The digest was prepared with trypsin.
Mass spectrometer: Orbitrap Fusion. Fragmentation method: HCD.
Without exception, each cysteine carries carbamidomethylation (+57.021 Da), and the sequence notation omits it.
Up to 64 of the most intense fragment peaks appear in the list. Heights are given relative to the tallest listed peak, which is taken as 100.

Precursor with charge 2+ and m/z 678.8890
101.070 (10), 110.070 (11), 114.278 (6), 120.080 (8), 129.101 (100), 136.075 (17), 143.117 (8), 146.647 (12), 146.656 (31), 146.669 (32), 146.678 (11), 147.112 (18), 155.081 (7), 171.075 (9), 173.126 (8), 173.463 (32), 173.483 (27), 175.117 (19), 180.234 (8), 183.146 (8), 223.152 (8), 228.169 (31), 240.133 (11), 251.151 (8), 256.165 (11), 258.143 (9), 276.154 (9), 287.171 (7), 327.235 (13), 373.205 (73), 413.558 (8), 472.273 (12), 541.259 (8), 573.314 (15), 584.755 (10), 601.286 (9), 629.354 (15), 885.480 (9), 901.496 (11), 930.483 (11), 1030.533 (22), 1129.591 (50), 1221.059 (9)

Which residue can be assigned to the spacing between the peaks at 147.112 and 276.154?
It works out to 129.042, which fits glutamate (E) (residue mass 129.043).

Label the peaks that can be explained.
101.07 imm. Q; 129.10 y1-H2O; 147.11 y1; 228.17 b2; 258.14 y2-H2O; 276.15 y2; 327.24 b3; 373.21 y3; 472.27 y4; 573.31 y5; 629.35 y11++; 885.48 b8; 901.50 y8; 1030.53 y9; 1129.59 y10

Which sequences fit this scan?
VKVETQVTVPEK
Conf.: 99%

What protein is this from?
Core histone macro (ROHU_021926, A0A498N2P6), residues 122 to 133.